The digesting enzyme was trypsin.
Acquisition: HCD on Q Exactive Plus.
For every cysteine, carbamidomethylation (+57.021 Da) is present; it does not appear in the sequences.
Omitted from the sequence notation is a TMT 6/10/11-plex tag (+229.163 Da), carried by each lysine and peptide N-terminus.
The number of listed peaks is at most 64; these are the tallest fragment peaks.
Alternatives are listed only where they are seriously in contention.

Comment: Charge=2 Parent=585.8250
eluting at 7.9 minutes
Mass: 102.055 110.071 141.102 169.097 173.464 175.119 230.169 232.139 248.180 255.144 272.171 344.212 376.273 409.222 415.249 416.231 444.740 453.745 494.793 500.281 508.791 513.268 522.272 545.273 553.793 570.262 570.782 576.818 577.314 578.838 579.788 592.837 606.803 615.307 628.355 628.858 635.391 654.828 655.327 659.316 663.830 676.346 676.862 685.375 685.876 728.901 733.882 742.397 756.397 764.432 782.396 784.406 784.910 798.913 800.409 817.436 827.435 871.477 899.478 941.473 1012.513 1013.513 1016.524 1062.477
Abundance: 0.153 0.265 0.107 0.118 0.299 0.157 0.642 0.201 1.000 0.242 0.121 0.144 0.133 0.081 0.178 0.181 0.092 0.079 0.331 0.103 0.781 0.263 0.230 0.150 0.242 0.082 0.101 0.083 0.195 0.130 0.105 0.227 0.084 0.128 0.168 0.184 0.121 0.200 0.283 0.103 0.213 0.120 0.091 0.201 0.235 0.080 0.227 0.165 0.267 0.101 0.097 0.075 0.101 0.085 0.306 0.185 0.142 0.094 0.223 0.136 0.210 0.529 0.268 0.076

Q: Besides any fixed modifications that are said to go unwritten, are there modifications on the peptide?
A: No modifications to list.

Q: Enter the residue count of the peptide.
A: The peptide is 9 residues long.

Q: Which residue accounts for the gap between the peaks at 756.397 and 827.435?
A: Here the gap is 71.038, a match for alanine (A) with its residue mass of 71.037.

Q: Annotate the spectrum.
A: 175.119 (y1); 230.169 (cleaved tag); 255.144 (y2-NH3); 272.171 (y2); 344.212 (b1); 415.249 (b2); 576.818 (precursor-H2O++); 577.314 (precursor-NH3++); 756.397 (y7); 782.396 (b6-H2O); 800.409 (b6); 827.435 (y8); 871.477 (a7); 899.478 (b7)

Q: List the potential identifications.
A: NAPNSSVPR, 0.98

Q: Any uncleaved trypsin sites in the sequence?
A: The peptide contains none.